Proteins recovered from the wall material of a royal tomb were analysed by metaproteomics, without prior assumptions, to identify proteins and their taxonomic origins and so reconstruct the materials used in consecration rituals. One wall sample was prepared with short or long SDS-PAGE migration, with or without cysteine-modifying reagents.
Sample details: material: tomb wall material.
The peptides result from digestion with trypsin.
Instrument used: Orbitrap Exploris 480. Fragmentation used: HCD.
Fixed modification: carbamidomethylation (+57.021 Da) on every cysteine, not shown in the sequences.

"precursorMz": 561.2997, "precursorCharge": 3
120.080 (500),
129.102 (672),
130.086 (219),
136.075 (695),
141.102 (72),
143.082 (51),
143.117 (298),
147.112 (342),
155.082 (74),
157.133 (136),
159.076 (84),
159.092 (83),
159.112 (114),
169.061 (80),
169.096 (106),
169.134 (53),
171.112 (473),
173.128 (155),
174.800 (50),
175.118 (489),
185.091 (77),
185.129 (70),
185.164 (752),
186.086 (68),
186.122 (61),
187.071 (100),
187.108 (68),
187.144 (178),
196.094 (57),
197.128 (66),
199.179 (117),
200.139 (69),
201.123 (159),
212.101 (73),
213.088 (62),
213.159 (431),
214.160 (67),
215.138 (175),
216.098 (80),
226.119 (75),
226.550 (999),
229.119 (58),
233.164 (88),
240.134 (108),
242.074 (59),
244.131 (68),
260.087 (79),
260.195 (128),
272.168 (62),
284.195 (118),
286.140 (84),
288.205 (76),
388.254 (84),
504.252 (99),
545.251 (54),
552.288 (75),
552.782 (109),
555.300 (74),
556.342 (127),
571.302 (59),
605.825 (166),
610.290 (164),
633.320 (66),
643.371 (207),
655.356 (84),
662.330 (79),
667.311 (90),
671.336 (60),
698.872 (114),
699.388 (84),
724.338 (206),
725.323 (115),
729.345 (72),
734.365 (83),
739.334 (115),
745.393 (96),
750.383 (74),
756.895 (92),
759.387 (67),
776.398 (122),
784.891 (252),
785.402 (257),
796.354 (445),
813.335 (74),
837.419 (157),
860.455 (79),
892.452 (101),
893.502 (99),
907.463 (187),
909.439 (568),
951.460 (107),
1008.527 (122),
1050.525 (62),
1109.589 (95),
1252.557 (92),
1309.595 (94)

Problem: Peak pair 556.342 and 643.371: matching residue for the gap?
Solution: A residue mass of 87.032, that of serine (S), matches the observed gap of 87.029.

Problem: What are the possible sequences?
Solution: LGDSVTTDHISPAGAIK
Assignment confidence: 99%

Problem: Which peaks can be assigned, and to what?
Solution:
- y1, 147.112
- y2, 260.195
- y4, 388.254
- y6, 556.342
- y7, 643.371
- y10, 1008.527
- y11, 1109.589
- y11^2+, 555.300
- y12^2+, 605.825
- y13^2+, 655.356
- y14^2+, 698.872
- y16^2+, 784.891
- b2, 171.112
- b3, 286.140
- y1-H2O, 129.102
- y1-NH3, 130.086
- b14-H2O^2+, 667.311
- b16-H2O^2+, 759.387
- a2, 143.117
- internal-PAG, 226.119
- internal-GDS-H2O, 242.074
- internal-GDS, 260.087

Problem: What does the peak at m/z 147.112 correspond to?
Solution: m/z 147.112 is y1: the last residue (K), charge 1+.

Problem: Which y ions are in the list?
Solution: y1, y2, y4, y6, y7, y10, y11, y12, y13, y14 and y16.

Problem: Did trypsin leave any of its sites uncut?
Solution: Zero.

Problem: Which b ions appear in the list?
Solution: b2 and b3.